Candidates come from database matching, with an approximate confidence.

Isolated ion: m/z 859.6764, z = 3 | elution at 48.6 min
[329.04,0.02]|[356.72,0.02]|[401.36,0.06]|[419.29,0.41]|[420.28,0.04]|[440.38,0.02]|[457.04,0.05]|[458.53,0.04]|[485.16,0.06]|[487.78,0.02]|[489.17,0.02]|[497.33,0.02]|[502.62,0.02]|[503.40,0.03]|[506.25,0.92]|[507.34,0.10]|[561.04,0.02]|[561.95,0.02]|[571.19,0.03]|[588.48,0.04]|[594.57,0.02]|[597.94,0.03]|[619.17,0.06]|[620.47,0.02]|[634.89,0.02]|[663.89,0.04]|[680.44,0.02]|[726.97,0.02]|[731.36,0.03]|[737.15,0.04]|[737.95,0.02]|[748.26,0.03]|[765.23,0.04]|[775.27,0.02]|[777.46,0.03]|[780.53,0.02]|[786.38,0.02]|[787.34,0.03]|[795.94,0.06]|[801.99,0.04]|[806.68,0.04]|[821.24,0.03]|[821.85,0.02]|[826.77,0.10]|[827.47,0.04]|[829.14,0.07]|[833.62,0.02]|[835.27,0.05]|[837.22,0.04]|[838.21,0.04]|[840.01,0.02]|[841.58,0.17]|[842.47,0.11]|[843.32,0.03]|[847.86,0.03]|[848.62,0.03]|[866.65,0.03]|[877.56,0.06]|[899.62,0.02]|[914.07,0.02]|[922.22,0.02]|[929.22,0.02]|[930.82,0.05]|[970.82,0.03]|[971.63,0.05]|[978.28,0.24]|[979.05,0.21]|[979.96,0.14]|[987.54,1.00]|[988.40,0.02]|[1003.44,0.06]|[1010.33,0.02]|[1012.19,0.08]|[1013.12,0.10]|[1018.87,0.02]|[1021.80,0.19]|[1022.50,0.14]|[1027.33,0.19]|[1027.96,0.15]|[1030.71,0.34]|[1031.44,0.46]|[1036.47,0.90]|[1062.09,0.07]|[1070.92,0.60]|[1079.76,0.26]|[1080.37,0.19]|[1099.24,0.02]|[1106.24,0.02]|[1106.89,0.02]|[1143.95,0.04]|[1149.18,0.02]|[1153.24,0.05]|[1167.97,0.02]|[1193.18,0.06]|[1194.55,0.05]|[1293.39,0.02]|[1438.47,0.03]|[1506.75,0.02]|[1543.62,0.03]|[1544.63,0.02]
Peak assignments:
- y3+, 419.29
- y3+ isotope, 420.28
- y4+, 506.25
- y4+ isotope, 507.34
- y6-NH3+, 731.36
- y6+, 748.26
- b14++, 786.38
- b15-H3PO4++, 801.99
- b16-H3PO4++, 866.65
- y7+, 877.56
- y15++, 899.62
- b17-H3PO4++, 930.82
- b18-H3PO4++, 987.54
- b9+, 1010.33
- y18++, 1012.19
- b18-H2O++, 1027.33
- b19-H3PO4++, 1030.71
- b18++, 1036.47
- b19-H2O++, 1070.92
- b19++, 1080.37
- b21-H3PO4++, 1153.24
- y10+, 1194.55
- y12+, 1438.47
Matches: {"HS(ph)SYPAGTEEDEGMEEELSPFR": "50%", "HSS(ph)YPAGTEEDEGMEEELSPFR": "45%"}
Observed mass: 2576.007 Da

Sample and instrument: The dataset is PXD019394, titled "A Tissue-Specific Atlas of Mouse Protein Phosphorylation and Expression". Source species: Mus musculus. Recorded for this sample: run type: fraction series; material: testis; extract: phosphopeptides, SCX-IMAC enrichment; fraction: 7. The digestion used trypsin. Measured on LTQ Orbitrap (CID). Fragments were measured at unit resolution, so match them within 0.5 m/z.